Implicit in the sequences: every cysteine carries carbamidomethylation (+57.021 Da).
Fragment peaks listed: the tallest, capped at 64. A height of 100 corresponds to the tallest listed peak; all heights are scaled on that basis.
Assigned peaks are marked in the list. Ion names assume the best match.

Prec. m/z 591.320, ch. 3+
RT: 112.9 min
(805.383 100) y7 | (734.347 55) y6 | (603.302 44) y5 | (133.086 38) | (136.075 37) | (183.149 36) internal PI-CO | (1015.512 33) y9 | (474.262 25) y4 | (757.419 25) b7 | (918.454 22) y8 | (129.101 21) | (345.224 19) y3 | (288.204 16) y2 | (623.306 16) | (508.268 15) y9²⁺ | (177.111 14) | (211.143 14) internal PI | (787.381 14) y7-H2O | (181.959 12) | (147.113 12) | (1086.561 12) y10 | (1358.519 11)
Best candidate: MTVQLIAPIAMEEGLR (confidence 0.99)
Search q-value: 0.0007; Precursor neutral mass: 1770.938 Da; Order not fixed by the main ion series: M1-I6, L15-R16

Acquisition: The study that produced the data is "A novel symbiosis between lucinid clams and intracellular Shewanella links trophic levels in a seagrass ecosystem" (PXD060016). Experimental condition: organism: Loripes orbiculatus with symbionts (Candidatus Thiodiazotropha taylori, Shewanella sp.); material: gill tissue; setting: intertidal seagrass sediment. Proteolytic enzyme: trypsin. MS2 spectra: HCD, acquired on Q Exactive HF.